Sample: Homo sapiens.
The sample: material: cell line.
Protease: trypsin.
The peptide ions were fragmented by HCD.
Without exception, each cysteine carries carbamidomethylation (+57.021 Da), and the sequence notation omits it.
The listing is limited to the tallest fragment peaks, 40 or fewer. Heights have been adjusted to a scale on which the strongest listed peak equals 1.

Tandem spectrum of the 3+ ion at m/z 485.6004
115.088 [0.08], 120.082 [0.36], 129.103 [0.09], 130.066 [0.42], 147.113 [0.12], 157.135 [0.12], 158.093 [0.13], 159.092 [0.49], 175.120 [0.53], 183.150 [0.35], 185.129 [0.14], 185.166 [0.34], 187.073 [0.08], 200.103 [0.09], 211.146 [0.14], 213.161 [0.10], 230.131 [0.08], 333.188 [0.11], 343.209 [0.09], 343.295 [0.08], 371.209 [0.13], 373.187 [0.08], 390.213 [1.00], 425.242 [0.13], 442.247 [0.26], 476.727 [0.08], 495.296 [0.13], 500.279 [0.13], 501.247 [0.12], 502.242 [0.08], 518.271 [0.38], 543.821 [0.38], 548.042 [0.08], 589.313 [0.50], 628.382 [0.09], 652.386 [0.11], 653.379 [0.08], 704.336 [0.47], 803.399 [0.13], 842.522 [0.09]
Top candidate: LAWAPLVDAQGSAR
Conf.: 99%
Could also be: none found
Modified residues: none; Molecular formula: C65H103N19O19; Theoretical neutral mass: 1453.7678 Da; Error: +8.0 ppm; Matched intensity: 71%; From protein: Major facilitator superfamily domain-containing protein 3 (MFSD3, Q96ES6); Protein's organism: Homo sapiens; Precursor neutral mass: 1453.779 Da
Explained peaks:
- a2, 157.14
- y1-NH3, 158.09
- W immonium, 159.09
- y1, 175.12
- PL-CO internal, 183.15
- b2, 185.13
- LV-CO internal, 185.17
- DA internal, 187.07
- AQ internal, 200.10
- PL internal, 211.15
- LV internal, 213.16
- y3, 333.19
- b3, 371.21
- y4-NH3, 373.19
- y4, 390.21
- PLVD internal, 425.24
- b4, 442.25
- y5-NH3, 501.25
- y5, 518.27
- y6, 589.31
- b6, 652.39
- y7, 704.34
- y8, 803.40